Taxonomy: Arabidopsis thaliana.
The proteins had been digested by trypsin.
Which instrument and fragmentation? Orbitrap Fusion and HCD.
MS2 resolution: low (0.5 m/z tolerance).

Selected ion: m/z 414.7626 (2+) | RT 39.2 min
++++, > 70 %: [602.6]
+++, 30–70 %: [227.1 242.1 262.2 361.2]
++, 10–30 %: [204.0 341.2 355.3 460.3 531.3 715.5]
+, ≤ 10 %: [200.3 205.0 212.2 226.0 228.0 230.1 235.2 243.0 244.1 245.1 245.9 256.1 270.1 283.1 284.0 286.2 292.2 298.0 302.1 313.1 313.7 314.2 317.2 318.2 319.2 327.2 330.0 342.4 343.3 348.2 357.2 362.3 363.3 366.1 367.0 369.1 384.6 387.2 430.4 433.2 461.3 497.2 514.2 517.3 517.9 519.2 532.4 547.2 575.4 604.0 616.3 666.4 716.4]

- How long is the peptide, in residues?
  It contains 8 residues.

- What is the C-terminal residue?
  K, lysine.

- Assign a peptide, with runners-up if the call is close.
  {"LLAAVVDK": 0.99}

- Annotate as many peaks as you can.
  361.2 -> y(3), 262.2 -> y(2), 227.1 -> b(2), 531.3 -> y(5), 460.3 -> y(4), 715.5 -> y(7), 341.2 -> a(4), 716.4 -> y(7) iso1, 362.3 -> y(3) iso1, 514.2 -> y(5)-NH3, 461.3 -> y(4) iso1, 532.4 -> y(5) iso1

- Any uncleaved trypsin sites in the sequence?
  No missed cleavages.